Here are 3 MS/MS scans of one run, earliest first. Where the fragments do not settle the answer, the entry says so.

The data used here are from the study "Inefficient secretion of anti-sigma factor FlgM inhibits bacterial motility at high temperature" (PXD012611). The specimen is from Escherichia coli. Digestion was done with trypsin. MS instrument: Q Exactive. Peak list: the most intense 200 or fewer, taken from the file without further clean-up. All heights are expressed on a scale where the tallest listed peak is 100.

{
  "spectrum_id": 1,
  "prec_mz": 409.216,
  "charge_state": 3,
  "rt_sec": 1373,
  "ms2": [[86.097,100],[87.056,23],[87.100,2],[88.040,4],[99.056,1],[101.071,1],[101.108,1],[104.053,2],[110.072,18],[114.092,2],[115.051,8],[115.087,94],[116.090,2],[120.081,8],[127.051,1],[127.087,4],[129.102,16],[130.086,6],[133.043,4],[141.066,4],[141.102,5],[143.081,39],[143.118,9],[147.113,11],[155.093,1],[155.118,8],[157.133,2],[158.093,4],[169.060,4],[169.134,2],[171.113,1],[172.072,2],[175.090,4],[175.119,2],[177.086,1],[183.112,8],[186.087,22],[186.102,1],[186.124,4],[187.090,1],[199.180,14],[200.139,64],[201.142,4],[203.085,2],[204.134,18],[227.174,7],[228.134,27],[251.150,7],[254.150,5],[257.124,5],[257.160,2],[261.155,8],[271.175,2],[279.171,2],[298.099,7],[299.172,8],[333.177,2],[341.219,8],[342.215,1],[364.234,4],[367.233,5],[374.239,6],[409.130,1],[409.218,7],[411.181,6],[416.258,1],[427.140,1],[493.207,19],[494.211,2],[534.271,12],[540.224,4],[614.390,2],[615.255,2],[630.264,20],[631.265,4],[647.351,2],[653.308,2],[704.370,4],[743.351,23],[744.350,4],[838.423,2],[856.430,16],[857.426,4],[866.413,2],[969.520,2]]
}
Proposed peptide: AANIILHC(+57.02)EGK
Certainty: 99%
Source protein: Arabinose 5-phosphate isomerase GutQ (gutQ, Q8X4S5) | Location: 34-44
Annotated peaks: 86.097: L/I immonium, 87.056: N immonium, 87.100: L/I immonium isotope, 101.108: K immonium, 110.072: H immonium, 115.087: a2+, 116.090: a2+ isotope, 129.102: y1-H2O+, 130.086: y1-NH3+, 133.043: C(cam) immonium, 143.081: b2+, 147.113: y1+, 158.093: int AN-CO, 186.087: int AN, 186.124: y2-H2O+, 187.090: int AN isotope, 199.180: int II-CO, 200.139: int NI-CO, 201.142: int NI-CO isotope, 204.134: y2+, 227.174: int II, 228.134: int NI, 251.150: int LH, 257.124: b3+, 298.099: int HC(+57.02), 299.172: int ANI, 333.177: y3+, 341.219: int NII, 364.234: int ILH, 409.130: int HC(+57.02)E-H2O, 409.218: precursor+++, 411.181: int LHC(+57.02), 427.140: int HC(+57.02)E, 493.207: y4+, 494.211: y4+ isotope, 540.224: int LHC(+57.02)E, 630.264: y5+, 631.265: y5+ isotope, 743.351: y6+, 744.350: y6+ isotope, 838.423: y7-H2O+, 856.430: y7+, 969.520: y8+
Probably mixed in: GGGLC(+57.02)LGGK (2+, m/z 409.71): 115.051: b2+, 172.072: b3+, 261.155: y3+, 374.239: y4+, 534.271: y5+, 647.351: y6+

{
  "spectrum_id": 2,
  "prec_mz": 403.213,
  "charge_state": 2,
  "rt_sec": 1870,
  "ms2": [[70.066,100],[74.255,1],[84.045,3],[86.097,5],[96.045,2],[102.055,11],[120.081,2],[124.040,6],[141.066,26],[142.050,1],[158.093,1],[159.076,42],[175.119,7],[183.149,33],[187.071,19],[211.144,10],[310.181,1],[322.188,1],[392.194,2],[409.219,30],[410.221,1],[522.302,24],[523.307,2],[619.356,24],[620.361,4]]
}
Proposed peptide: GEPLSFR
Certainty: 99%
Source protein: FKBP-type peptidyl-prolyl cis-trans isomerase FkpA (fkpA, P65765) | Location: 188-194
Annotated peaks: 70.066: P immonium, 84.045: E-H2O immonium, 86.097: L/I immonium, 102.055: E immonium, 120.081: F immonium, 158.093: y1-NH3+, 159.076: a2+, 175.119: y1+, 183.149: int PL-CO, 187.071: b2+, 211.144: int PL, 310.181: y5++, 322.188: y2+, 392.194: y3-NH3+, 409.219: y3+, 410.221: y3+ isotope, 522.302: y4+, 523.307: y4+ isotope, 619.356: y5+, 620.361: y5+ isotope

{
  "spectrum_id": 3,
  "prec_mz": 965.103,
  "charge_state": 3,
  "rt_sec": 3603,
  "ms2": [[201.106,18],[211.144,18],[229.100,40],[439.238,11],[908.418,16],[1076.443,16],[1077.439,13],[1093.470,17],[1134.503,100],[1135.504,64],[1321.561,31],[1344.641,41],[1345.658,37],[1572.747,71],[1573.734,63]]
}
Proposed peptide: QANVQHDADNPMPMPIPEGAFAEEER
Certainty: 60%
Annotated peaks: 201.106: int PM-CO, 211.144: int PI, 229.100: int PM, 439.238: int PMPI, 908.418: y8+, 1076.443: b10-NH3+, 1077.439: b10-NH3+ isotope, 1093.470: b10+, 1134.503: y10+, 1135.504: y10+ isotope, 1321.561: b12+, 1344.641: y12+, 1572.747: y14+